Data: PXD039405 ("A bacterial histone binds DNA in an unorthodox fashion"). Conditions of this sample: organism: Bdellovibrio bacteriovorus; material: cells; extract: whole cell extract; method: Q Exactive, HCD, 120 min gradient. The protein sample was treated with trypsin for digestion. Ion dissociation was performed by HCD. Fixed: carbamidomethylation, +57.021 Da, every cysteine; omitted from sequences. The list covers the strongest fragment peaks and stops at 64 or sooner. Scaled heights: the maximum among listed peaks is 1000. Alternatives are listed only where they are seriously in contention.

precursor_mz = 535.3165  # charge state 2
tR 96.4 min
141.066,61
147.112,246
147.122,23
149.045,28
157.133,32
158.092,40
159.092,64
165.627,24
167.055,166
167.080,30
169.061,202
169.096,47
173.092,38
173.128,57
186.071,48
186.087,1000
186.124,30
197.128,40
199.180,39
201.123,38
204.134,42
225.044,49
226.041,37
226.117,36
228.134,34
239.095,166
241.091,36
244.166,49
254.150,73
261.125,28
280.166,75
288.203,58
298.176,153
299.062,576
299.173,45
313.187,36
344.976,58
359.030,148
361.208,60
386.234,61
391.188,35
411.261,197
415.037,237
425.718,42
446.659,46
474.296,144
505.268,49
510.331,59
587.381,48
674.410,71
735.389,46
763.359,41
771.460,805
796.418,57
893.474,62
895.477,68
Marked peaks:
* 147.112 = y1
* 361.208 = y3
* 474.296 = y4
* 587.381 = y5
* 674.410 = y6
* 771.460 = y7
* 386.234 = y7²⁺
* 186.087 = b2
* 299.173 = b3
* 169.061 = b2-NH3
* 158.092 = a2
* 173.128 = int(SI-CO)
* 201.123 = int(SI)
* 228.134 = int(NI)
* 280.166 = int(IPS-H2O)
* 298.176 = int(IPS)
* 411.261 = int(IPSI)
* 510.331 = int(PSILV)
Rank 1: ANIPSILVN[Deamidated]K
Probability: 0.65
Close rivals: ANIPSIIVN[Deamidated]K (0.30)